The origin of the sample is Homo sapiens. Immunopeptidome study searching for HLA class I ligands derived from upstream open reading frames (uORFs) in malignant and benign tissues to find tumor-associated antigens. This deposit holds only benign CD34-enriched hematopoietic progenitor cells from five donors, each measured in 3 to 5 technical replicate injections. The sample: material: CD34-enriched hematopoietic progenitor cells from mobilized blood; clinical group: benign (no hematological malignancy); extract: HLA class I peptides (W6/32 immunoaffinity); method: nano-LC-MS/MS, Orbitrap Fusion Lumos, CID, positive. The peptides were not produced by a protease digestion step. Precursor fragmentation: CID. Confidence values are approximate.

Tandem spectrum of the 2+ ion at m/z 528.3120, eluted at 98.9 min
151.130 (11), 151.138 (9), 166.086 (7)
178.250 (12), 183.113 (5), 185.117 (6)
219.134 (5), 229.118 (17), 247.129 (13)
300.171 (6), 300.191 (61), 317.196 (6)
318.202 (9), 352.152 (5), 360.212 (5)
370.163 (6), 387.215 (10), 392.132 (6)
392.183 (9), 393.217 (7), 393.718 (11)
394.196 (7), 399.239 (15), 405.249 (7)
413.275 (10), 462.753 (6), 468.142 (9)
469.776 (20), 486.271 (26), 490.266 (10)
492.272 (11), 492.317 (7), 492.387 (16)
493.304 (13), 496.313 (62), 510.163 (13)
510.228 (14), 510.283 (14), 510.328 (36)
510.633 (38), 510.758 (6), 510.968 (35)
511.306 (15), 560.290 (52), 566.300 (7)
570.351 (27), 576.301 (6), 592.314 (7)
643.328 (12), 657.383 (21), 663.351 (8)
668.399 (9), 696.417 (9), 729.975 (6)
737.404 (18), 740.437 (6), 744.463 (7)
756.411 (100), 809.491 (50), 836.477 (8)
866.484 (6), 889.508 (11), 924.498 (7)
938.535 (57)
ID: WLVSPLLEV, probability 99%
Formula: C52H82N10O13
Calculated monoisotopic mass: 1054.6063 Da
Precursor mass error: +3.0 ppm
Matched intensity: 28%
Measured neutral mass: 1054.609 Da
Order not fixed by the main ion series: W1-L2, P5-L6
Peak identities:
151.130 (11) (unknown), 151.138 (9) (unknown), 166.086 (7) (unknown)
178.250 (12) (unknown), 183.113 (5) (unknown), 185.117 (6) (unknown)
219.134 (5) (unknown), 229.118 (17) (y2-H2O), 247.129 (13) (y2)
300.171 (6) (b2), 300.191 (61) (LVS internal), 317.196 (6) (unknown)
318.202 (9) (unknown), 352.152 (5) (unknown), 360.212 (5) (y3)
370.163 (6) (unknown), 387.215 (10) (unknown), 392.132 (6) (unknown)
392.183 (9) (unknown), 393.217 (7) (unknown), 393.718 (11) (unknown)
394.196 (7) (unknown), 399.239 (15) (b3), 405.249 (7) (unknown)
413.275 (10) (unknown), 462.753 (6) (unknown), 468.142 (9) (unknown)
469.776 (20) (unknown), 486.271 (26) (b4), 490.266 (10) (unknown)
492.272 (11) (unknown), 492.317 (7) (unknown), 492.387 (16) (unknown)
493.304 (13) (unknown), 496.313 (62) (unknown), 510.163 (13) (unknown)
510.228 (14) (unknown), 510.283 (14) (unknown), 510.328 (36) (unknown)
510.633 (38) (unknown), 510.758 (6) (unknown), 510.968 (35) (unknown)
511.306 (15) (unknown), 560.290 (52) (unknown), 566.300 (7) (unknown)
570.351 (27) (y5), 576.301 (6) (unknown), 592.314 (7) (unknown)
643.328 (12) (unknown), 657.383 (21) (y6), 663.351 (8) (unknown)
668.399 (9) (unknown), 696.417 (9) (unknown), 729.975 (6) (unknown)
737.404 (18) (unknown), 740.437 (6) (unknown), 744.463 (7) (unknown)
756.411 (100) (unknown), 809.491 (50) (b7), 836.477 (8) (unknown)
866.484 (6) (unknown), 889.508 (11) (unknown), 924.498 (7) (unknown)
938.535 (57) (b8)